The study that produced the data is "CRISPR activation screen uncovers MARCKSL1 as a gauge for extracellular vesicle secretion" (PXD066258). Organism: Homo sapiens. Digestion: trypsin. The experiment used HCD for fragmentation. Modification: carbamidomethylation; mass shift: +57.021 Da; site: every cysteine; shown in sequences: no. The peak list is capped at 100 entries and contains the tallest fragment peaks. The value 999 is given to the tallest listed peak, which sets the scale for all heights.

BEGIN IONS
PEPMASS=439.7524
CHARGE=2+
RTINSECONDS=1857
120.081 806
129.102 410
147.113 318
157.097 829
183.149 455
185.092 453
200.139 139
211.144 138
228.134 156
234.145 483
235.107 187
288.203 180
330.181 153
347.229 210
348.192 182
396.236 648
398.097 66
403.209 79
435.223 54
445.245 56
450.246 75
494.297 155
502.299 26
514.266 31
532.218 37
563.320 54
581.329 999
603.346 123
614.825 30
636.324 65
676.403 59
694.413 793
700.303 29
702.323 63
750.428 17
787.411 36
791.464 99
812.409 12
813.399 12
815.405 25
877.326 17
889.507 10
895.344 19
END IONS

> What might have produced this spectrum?
SPISFLSK 0.99

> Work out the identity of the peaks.
120.081: immonium F; 129.102: y1-H2O; 147.113: y1; 157.097: a2; 183.149: int. PI-CO; 185.092: b2; 211.144: int. PI; 234.145: y2; 235.107: int. SF; 330.181: int. ISF-H2O; 347.229: y3; 348.192: int. ISF; 396.236: y7++; 435.223: int. SFLS; 445.245: int. PISF; 494.297: y4; 514.266: b5-H2O; 563.320: y5-H2O; 581.329: y5; 676.403: y6-H2O; 694.413: y6; 791.464: y7